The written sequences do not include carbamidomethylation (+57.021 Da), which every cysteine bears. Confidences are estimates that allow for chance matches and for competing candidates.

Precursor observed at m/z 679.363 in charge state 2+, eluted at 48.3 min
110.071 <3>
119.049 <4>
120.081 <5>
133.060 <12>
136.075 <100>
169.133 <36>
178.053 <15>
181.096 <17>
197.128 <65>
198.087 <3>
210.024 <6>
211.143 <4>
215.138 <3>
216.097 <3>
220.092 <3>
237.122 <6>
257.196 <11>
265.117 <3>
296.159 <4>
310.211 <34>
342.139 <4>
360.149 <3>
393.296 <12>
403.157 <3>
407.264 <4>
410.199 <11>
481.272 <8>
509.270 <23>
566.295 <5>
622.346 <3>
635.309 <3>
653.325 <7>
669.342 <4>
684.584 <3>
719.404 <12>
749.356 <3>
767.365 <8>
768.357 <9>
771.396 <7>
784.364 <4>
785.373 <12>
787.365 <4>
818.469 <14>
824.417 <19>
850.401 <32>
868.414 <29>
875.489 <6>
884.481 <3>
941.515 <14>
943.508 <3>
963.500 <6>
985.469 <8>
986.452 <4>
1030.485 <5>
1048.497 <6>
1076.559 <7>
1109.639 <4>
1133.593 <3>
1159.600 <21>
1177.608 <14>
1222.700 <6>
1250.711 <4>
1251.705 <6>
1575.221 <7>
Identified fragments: 181.096 [y1 +Y-[Amidated]], 1048.497 [y10], 197.128 [b2 +PV], 310.211 [b3 +L], 407.264 [b4 +P], 719.404 [b7 +PTN], 818.469 [b8 +V], 875.489 [b9 +G], 1076.559 [b11 +SN], 1177.608 [b12 +T], 1030.485 [y10-H2O], 1159.600 [b12-H2O], 169.133 [a2], 198.087 [int. TN-H2O], 211.143 [int. LP], 216.097 [int. TN], 296.159 [int. PPT], 360.149 [int. GSNT], 410.199 [int. PPTN], 509.270 [int. PPTNV], 136.075 [Y immonium]
Leading candidate: PVLPPTNVGSNTY-[Amidated] (90%)
Mods: amidation on the C-terminus | Chemical formula: C61H96N16O19 | Monoisotopic mass: 1356.7038 Da | Source protein: Islet amyloid polypeptide (Iapp, P12968) | Position in protein: 62-74 | Precursor neutral mass: 1356.711 Da

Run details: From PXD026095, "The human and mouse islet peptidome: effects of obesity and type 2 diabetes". Species listed for the study: Homo sapiens and Mus musculus. These are peptides measured without any protease digest. MS/MS acquired on Q Exactive.